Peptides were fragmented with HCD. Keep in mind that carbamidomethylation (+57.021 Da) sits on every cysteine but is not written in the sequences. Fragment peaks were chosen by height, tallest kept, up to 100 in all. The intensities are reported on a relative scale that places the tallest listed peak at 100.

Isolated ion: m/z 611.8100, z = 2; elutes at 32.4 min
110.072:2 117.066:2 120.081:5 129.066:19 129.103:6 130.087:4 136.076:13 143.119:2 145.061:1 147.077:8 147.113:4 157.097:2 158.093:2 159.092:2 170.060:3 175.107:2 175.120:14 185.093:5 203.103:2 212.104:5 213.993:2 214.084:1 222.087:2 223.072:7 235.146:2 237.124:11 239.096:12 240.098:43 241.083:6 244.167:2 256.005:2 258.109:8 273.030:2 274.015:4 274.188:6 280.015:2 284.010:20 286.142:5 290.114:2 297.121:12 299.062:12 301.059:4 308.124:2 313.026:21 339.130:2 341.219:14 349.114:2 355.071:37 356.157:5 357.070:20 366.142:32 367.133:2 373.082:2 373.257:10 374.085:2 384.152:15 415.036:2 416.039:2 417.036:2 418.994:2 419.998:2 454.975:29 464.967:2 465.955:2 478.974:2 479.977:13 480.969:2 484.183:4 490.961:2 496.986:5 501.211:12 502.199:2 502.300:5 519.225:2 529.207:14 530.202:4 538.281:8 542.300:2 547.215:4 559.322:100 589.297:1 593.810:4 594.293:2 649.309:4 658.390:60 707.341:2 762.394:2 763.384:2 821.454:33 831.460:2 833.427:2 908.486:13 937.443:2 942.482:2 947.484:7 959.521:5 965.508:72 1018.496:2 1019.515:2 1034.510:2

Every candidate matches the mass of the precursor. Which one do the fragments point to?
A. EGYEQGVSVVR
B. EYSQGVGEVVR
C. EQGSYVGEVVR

Best fit: C
Ion matches (b and y): 3 for A, 6 for B and 10 for C.

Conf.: 0.99
Peaks accounted for: 117.066 (int. GS-CO) | 129.103 (int. VG-CO) | 136.076 (imm(Y)) | 145.061 (int. GS) | 157.097 (int. VG) | 158.093 (y1-NH3) | 175.120 (y1) | 240.098 (b2-H2O) | 241.083 (b2-NH3) | 258.109 (b2) | 274.188 (y2) | 286.142 (int. VGE) | 290.114 (int. GSY-H2O) | 297.121 (b3-H2O) | 308.124 (int. GSY) | 373.257 (y3) | 384.152 (b4-H2O) | 502.300 (y4) | 538.281 (y10-H2O 2+) | 542.300 (y5-NH3) | 547.215 (b5-H2O) | 559.322 (y5) | 658.390 (y6) | 821.454 (y7) | 908.486 (y8) | 965.508 (y9)